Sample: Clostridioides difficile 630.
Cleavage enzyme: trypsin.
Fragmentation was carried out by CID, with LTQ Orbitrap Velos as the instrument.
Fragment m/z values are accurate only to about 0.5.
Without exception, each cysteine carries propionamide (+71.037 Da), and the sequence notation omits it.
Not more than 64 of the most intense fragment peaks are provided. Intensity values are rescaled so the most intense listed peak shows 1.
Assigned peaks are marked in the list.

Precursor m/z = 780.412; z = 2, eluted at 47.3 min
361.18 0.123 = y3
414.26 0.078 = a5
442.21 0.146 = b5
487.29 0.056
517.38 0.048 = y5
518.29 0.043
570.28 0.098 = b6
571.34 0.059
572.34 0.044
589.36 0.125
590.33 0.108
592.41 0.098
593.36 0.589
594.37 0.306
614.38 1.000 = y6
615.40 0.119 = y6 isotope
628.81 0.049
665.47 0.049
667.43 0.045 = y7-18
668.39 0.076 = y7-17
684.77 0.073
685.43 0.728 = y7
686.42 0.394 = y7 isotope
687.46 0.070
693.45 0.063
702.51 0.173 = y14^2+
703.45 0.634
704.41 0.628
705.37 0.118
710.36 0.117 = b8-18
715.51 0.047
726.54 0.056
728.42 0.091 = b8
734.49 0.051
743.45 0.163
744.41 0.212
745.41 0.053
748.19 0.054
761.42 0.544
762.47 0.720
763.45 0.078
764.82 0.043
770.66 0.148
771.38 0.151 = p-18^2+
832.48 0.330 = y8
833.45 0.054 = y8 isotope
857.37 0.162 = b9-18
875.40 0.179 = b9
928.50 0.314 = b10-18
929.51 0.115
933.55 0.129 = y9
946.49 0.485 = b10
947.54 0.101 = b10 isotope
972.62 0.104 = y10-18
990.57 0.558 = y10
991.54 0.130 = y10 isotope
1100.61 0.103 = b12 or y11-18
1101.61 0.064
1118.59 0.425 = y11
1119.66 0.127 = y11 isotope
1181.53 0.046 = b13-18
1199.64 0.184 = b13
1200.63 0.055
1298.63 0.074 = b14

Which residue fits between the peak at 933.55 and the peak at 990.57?
The difference is 57.02, which corresponds to glycine (G), residue mass 57.02.

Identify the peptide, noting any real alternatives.
GVEGVQGTFAPGVVSR
Assignment confidence: 99%